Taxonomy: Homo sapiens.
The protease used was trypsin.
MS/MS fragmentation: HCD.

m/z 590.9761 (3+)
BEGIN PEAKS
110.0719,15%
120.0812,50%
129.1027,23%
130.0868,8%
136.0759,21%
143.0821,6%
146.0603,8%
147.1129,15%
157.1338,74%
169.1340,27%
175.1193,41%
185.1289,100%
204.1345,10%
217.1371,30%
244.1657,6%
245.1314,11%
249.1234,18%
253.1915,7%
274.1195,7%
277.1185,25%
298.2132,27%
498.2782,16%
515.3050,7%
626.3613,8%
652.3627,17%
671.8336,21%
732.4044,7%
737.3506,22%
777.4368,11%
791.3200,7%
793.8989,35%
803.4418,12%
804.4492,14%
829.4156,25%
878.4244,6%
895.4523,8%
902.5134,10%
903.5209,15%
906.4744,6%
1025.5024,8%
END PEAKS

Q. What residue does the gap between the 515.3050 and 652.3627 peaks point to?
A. The gap equals 137.0577 and corresponds to histidine (H), which has a residue mass of 137.0589.

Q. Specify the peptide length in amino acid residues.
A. 15 residues.

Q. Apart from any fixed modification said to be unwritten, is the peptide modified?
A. No modification to report.

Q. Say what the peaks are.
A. immonium H 110.0719, immonium F 120.0812, a2 157.1338, y1 175.1193, b2 185.1289, int. LM-28 217.1371, int. LM 245.1314, b3 298.2132, y4-17 498.2782, y4 515.3050, y5 652.3627, y11^2 671.8336, y12^2 737.3506, y13^2 793.8989, y14^2 829.4156, y7-17 878.4244, y7 895.4523, y8-17 1025.5024

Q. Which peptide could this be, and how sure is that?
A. IALMNSVFNEHPSRR, near certain, 99%